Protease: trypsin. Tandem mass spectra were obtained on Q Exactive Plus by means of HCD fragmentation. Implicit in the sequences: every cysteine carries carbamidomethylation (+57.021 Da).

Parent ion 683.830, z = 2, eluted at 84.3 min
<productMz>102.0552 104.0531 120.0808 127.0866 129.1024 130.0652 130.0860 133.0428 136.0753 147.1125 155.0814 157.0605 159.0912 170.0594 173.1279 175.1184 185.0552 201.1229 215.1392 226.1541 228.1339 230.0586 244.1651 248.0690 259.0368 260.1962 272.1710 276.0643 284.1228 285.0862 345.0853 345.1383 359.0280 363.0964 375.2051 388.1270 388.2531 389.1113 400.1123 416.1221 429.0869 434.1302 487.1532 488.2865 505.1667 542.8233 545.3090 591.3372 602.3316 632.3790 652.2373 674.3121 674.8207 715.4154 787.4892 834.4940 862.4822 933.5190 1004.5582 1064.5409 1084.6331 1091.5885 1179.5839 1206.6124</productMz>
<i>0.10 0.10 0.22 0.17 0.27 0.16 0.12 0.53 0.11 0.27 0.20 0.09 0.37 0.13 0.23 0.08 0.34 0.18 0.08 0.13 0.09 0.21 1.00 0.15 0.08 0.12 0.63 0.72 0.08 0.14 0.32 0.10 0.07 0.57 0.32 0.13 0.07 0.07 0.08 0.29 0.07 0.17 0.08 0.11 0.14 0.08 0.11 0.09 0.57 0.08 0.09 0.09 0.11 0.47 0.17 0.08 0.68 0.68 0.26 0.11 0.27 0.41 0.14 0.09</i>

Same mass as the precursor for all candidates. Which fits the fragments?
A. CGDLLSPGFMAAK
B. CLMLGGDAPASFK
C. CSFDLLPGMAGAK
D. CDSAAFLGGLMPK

The answer is D, CDSAAFLGGLMPK. The b and y ion matches total 2 for A, 2 for B, 3 for C and 17 for D.

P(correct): 0.99
Annotation: M immonium = 104.0531, F immonium = 120.0808, y(1)-H2O = 129.1024, y(1)-NH3 = 130.0860, a(1) = 133.0428, y(1) = 147.1125, y(2)-H2O = 226.1541, int. LGG = 228.1339, y(2) = 244.1651, a(2) = 248.0690, b(2) = 276.0643, b(3)-H2O = 345.0853, int. DSAA = 345.1383, b(3) = 363.0964, y(3) = 375.2051, b(4)-H2O = 416.1221, b(4) = 434.1302, y(4) = 488.2865, b(5) = 505.1667, y(5) = 545.3090, y(6) = 602.3316, b(6) = 652.2373, parent-H2O(2+) = 674.8207, y(7) = 715.4154, y(8) = 862.4822, y(9) = 933.5190, y(10) = 1004.5582, y(11) = 1091.5885, y(12) = 1206.6124